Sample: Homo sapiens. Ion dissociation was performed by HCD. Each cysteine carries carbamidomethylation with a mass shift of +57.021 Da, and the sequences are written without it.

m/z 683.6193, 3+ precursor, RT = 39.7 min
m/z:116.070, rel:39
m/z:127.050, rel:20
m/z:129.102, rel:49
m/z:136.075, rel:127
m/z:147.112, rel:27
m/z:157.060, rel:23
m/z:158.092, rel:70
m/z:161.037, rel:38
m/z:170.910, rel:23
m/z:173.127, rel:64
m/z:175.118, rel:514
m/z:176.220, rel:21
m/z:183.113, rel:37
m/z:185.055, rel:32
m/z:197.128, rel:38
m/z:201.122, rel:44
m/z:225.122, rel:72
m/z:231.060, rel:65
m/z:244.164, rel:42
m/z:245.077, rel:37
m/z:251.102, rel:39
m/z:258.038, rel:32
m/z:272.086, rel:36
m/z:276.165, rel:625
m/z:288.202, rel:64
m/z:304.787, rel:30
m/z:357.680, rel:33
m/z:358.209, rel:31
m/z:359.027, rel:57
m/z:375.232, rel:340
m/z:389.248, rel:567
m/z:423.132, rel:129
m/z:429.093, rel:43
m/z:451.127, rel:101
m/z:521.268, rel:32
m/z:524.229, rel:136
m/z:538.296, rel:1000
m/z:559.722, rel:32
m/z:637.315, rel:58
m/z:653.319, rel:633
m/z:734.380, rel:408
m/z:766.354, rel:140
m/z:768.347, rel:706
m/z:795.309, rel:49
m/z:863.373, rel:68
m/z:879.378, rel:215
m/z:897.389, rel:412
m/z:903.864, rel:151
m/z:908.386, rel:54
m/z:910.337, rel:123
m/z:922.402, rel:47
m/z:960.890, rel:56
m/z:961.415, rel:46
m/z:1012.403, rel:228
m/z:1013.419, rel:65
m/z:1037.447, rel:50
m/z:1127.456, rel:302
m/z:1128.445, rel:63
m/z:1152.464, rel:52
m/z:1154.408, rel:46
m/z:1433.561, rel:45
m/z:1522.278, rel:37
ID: VSTQMKSCDDEDDYSLR
Confidence: probable, 95%
Also possible: n/a
Modifications: only the fixed ones
Chemical formula: C81H129N23O35S2
Calculated mass: 2047.8463 Da
Backbone bonds with an ion: 9 of 16
Source protein: Testis-expressed protein 9 (TEX9, Q8N6V9)
Species: Homo sapiens
Residues the ladder does not order: V1-C8
Ion assignments:
m/z:116.070, rel:39, label:unknown
m/z:127.050, rel:20, label:unknown
m/z:129.102, rel:49, label:unknown
m/z:136.075, rel:127, label:imm(Y)
m/z:147.112, rel:27, label:unknown
m/z:157.060, rel:23, label:unknown
m/z:158.092, rel:70, label:y(1)-NH3
m/z:161.037, rel:38, label:unknown
m/z:170.910, rel:23, label:unknown
m/z:173.127, rel:64, label:int(SL-CO)
m/z:175.118, rel:514, label:y(1)
m/z:176.220, rel:21, label:unknown
m/z:183.113, rel:37, label:int(SL-H2O)
m/z:185.055, rel:32, label:unknown
m/z:197.128, rel:38, label:unknown
m/z:201.122, rel:44, label:int(SL)
m/z:225.122, rel:72, label:unknown
m/z:231.060, rel:65, label:int(DD)
m/z:244.164, rel:42, label:unknown
m/z:245.077, rel:37, label:int(DE)
m/z:251.102, rel:39, label:int(YS)
m/z:258.038, rel:32, label:unknown
m/z:272.086, rel:36, label:unknown
m/z:276.165, rel:625, label:unknown
m/z:288.202, rel:64, label:y(2)
m/z:304.787, rel:30, label:unknown
m/z:357.680, rel:33, label:unknown
m/z:358.209, rel:31, label:y(3)-NH3
m/z:359.027, rel:57, label:unknown
m/z:375.232, rel:340, label:y(3)
m/z:389.248, rel:567, label:unknown
m/z:423.132, rel:129, label:unknown
m/z:429.093, rel:43, label:unknown
m/z:451.127, rel:101, label:unknown
m/z:521.268, rel:32, label:y(4)-NH3
m/z:524.229, rel:136, label:unknown
m/z:538.296, rel:1000, label:y(4)
m/z:559.722, rel:32, label:unknown
m/z:637.315, rel:58, label:unknown
m/z:653.319, rel:633, label:y(5)
m/z:734.380, rel:408, label:unknown
m/z:766.354, rel:140, label:unknown
m/z:768.347, rel:706, label:y(6)
m/z:795.309, rel:49, label:unknown
m/z:863.373, rel:68, label:unknown
m/z:879.378, rel:215, label:y(7)-H2O
m/z:897.389, rel:412, label:y(7)
m/z:903.864, rel:151, label:unknown
m/z:908.386, rel:54, label:unknown
m/z:910.337, rel:123, label:unknown
m/z:922.402, rel:47, label:b(8)
m/z:960.890, rel:56, label:unknown
m/z:961.415, rel:46, label:unknown
m/z:1012.403, rel:228, label:y(8)
m/z:1013.419, rel:65, label:unknown
m/z:1037.447, rel:50, label:b(9)
m/z:1127.456, rel:302, label:y(9)
m/z:1128.445, rel:63, label:unknown
m/z:1152.464, rel:52, label:b(10)
m/z:1154.408, rel:46, label:unknown
m/z:1433.561, rel:45, label:unknown
m/z:1522.278, rel:37, label:unknown